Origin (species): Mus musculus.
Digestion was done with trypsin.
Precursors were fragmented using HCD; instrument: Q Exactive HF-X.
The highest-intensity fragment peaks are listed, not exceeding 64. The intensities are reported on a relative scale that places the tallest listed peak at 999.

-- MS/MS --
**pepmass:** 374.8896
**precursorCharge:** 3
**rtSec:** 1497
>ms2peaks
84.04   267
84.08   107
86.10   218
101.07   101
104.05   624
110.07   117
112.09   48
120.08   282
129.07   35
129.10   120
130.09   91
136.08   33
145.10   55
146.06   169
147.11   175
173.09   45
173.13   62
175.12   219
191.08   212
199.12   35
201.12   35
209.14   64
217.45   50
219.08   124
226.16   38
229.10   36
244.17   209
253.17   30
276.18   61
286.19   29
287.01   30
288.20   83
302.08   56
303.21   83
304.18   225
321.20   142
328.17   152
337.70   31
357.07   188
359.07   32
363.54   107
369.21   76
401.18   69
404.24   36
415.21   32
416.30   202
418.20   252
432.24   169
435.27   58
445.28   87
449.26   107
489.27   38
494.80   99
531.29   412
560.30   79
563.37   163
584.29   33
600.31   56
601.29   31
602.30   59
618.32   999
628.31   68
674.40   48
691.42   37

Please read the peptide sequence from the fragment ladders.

Precursor m/z 374.8896 at 3+ works out to 1121.647 Da neutral mass.

The y ladder begins at 19.018 (water plus a proton) and is read from the C-terminus:
y1 147.11: +128.09 = K
y2 303.21: +156.10 = R
y3 416.30: +113.09 = L/I
y4 563.37: +147.07 = F
y5 691.42: +128.05 = Q
Delta (MH+ - last y): 431.23 = residues not identified by this step

b ions, from the N-terminus, starting at a proton (1.007):
b2 304.18: +303.17 = possibly F + R
b3 432.24: +128.06 = Q
b4 560.30: +128.06 = Q

Sequence with mass gaps: [303.17]QQFLRK. L is written for L/I.

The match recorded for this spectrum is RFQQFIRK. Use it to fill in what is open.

- RF: calculated 303.170, observed 303.17
Calculated mass 1121.646 Da; observed 1121.647 Da.

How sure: 0.99
Ion assignments: Imm-Q-NH3 (84.04), Imm-K-NH3 (84.08), Imm-L/I (86.10), Imm-Q (101.07), Imm-R-NH3 (112.09), Imm-F (120.08), y1-H2O (129.10), y1-NH3 (130.09), y1 (147.11), a2 (276.18), y2-NH3 (286.19), y2 (303.21), b2 (304.18), y5-NH3++ (337.70), precursor-NH3+++ (369.21), a3 (404.24), b3-NH3 (415.21), y3 (416.30), b3 (432.24), b4 (560.30), y4 (563.37), y5-NH3 (674.40), y5 (691.42)